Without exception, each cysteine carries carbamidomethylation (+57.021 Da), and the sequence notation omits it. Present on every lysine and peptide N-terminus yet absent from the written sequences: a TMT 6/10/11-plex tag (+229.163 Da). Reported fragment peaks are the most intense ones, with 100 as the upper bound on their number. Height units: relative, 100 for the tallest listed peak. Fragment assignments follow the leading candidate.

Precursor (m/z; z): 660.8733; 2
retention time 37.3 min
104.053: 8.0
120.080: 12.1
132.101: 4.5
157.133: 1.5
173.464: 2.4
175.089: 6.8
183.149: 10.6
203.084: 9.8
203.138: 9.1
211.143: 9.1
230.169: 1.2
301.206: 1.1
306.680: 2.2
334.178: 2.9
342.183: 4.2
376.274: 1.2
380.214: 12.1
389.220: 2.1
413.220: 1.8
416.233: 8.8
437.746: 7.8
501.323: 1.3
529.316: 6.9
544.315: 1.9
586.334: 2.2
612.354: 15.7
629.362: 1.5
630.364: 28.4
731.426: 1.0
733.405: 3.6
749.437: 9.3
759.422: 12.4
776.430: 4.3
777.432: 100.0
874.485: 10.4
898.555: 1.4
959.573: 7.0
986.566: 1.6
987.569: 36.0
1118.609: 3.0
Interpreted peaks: 132.101 (y1 +L), 203.138 (y2 +A), 334.178 (y3 +M), 544.315 (y5 +PI), 301.206 (b1 +A), 416.233 (b2 +D), 529.316 (b3 +I), 630.364 (b4 +T), 777.432 (b5 +F), 874.485 (b6 +P), 987.569 (b7 +I), 1118.609 (b8 +M), 612.354 (b4-H2O), 759.422 (b5-H2O), 501.323 (a3), 749.437 (a5), 959.573 (a7), 175.089 (MA-CO internal), 183.149 (PI-CO internal), 203.084 (MA internal), 211.143 (PI internal), 342.183 (PIM internal), 413.220 (PIMA internal), 104.053 (Imm-M), 120.080 (Imm-F), 230.169 (cleaved tag)
What it could be: {"ADITFPIMAL": "99%"}
Modified residues: only the fixed ones
Calculated monoisotopic mass: 1319.7362 Da
Intensity explained: 88%
Bond coverage: 9 of 9
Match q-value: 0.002
Taxon: Chaetomium thermophilum
Cleavage: one end was not made by the enzyme
Residues the ladder does not order: none

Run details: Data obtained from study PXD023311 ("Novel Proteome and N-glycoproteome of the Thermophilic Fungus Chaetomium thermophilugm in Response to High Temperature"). The sample was sourced from Thermochaetoides thermophila. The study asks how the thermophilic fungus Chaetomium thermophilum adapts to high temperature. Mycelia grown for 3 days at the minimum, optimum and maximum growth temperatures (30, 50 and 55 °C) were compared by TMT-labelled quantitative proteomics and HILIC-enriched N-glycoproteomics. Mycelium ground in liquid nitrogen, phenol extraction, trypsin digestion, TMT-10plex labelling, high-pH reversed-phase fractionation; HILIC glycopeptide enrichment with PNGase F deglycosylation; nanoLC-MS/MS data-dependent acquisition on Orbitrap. Recorded for this sample: strain: CGMCC 3.17990; material: mycelium; medium: CCM medium; time: 3 days growth; temperature: 30, 50 and 55 °C mixed in one TMT set; fraction: 11. Proteins were digested with trypsin. Fragmentation by HCD; spectra measured on Q Exactive Plus.